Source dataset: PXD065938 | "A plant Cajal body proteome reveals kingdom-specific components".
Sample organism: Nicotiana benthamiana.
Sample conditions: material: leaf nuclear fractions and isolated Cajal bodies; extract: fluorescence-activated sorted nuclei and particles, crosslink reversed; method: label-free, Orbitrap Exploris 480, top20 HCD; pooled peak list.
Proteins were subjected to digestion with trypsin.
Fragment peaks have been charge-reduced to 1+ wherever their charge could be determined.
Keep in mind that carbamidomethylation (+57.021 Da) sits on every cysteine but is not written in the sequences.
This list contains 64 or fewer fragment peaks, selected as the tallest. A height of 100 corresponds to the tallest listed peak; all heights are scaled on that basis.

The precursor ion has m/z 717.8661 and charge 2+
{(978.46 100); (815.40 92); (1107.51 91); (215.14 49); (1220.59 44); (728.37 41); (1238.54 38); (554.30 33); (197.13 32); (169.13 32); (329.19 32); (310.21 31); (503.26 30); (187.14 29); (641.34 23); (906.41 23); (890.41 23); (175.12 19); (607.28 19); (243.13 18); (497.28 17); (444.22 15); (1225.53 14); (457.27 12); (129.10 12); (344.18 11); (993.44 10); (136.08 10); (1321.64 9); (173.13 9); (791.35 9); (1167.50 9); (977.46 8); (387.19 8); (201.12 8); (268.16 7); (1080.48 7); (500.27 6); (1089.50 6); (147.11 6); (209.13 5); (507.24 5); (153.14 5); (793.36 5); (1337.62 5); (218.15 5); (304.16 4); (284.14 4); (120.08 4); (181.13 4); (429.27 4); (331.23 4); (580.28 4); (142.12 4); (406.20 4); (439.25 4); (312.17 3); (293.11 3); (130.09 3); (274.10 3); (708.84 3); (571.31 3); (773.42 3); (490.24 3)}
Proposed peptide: ITIEYSSSGPAPGR
ID confidence: 0.99
PTMs: none | Molecular formula: C62H99N17O22 | Precursor mass error: +1.8 ppm | Bond coverage: 11 of 13 | Neutral mass: 1433.718 Da | Stretches of unproven order: P10-A11, P12-G13
Annotated peaks: y10+ at 978.46, y9+ at 815.40, y11+ at 1107.51, b2+ at 215.14, y12+ at 1220.59, y8+ at 728.37, y6+ at 554.30, b2-H2O+ at 197.13, y3+ at 329.19, b3-H2O+ at 310.21, a2+ at 187.14, y7+ at 641.34, y1+ at 175.12, internal IE at 243.13, y5+ at 497.28, b4+ at 457.27, internal TIE at 344.18, immonium Y at 136.08, y13+ at 1321.64, y11-H2O+ at 1089.50, internal TIEY at 507.24, a4+ at 429.27, internal IEY at 406.20, b4-H2O+ at 439.25, y3-NH3+ at 312.17, internal EY at 293.11